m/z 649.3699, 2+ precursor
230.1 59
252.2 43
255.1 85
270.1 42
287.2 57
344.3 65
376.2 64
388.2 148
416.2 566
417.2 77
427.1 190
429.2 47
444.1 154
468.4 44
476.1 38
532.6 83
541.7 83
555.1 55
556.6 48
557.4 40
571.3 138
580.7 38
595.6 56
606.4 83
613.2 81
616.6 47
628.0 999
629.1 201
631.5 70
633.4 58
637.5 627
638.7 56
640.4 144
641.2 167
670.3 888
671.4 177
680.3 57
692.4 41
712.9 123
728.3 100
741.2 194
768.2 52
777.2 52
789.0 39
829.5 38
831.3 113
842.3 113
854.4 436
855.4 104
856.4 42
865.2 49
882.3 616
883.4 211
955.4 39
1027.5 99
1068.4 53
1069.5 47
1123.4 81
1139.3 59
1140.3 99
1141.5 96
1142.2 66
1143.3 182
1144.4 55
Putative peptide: [+229.1629]-GEPDIIPATR (high, 99%)
Theoretical neutral mass: 1296.7241 Da | Precursor mass error: +0.9 ppm | Share of listed intensity explained: 58% | Precursor neutral mass: 1296.725 Da
Fragment annotation:
mz,ion
287.2,b1
388.2,a2
416.2,b2
417.2,b2 13C
427.1,y4-NH3
444.1,y4
628.0,b4
629.1,b4 13C
640.4,precursor-H2O²⁺
670.3,y6
671.4,y6 13C
741.2,b5
854.4,b6
855.4,b6 13C
882.3,y8
883.4,y8 13C
1123.4,b9

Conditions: The study covers Homo sapiens and Mus musculus. Experimental condition: material: hippocampus; tmt channels: Ubqln2 knockout and wild type littermates mixed; method: TMT10-plex SPS-MS3, Orbitrap Fusion; fraction: 7. The protease used was trypsin. Fragmentation method: CID. Fragment tolerance: 0.5 m/z.